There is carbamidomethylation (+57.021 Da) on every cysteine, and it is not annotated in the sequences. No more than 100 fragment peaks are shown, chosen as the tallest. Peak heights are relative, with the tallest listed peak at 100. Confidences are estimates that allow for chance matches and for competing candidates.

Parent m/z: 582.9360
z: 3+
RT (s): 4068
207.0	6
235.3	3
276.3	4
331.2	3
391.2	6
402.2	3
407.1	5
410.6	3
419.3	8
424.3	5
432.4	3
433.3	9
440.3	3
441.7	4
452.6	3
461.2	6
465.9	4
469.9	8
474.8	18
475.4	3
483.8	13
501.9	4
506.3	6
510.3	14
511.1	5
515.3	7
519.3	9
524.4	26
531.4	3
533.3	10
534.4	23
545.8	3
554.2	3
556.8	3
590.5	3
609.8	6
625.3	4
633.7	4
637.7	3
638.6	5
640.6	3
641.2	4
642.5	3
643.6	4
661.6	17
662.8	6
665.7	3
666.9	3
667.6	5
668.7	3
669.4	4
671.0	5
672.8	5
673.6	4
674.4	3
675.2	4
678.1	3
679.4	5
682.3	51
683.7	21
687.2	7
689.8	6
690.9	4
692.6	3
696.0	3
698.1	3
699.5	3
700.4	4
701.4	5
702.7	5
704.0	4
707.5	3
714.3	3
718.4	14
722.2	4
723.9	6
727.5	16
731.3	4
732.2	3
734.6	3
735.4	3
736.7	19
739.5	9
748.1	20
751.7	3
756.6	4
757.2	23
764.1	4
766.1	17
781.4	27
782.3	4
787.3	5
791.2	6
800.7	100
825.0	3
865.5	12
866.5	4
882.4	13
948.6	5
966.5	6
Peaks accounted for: 433.3 (b8++), 474.8 (b9-H2O++), 483.8 (b9++), 519.3 (b4), 524.4 (b10-H2O++), 533.3 (b10++), 682.3 (y5), 718.4 (b7), 727.5 (b13-H2O++), 736.7 (b13++), 748.1 (y13-H2O++), 757.2 (y13++), 781.4 (y6), 782.3 (y6 13C), 800.7 (b14++), 865.5 (b8), 866.5 (b8 13C), 882.4 (y7), 966.5 (b9)
Top hit: SFQRAAGFTVDCMKE
Certainty: very high
PTMs: only the fixed ones
Chemical formula: C74H115N21O24S2
Theoretical neutral mass: 1745.7865 Da
Precursor mass error: -0.2 ppm
Share of listed intensity explained: 48%
Backbone bonds with an ion: 8 of 14
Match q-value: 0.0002
Precursor neutral mass: 1745.786 Da
Stretches of unproven order: S1-F2, Q3-R4, A5-G7, D11-M13

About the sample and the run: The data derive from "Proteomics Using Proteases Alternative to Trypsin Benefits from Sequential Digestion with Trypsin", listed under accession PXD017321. Sample origin: Schizosaccharomyces pombe OY26. Sample details: strain: oy26; material: whole cell lysate; extract: in-gel digest with GluC. The proteins had been digested by Glu-C. Recorded with CID fragmentation (instrument: LTQ Orbitrap Elite). Fragment m/z values are accurate only to about 0.5.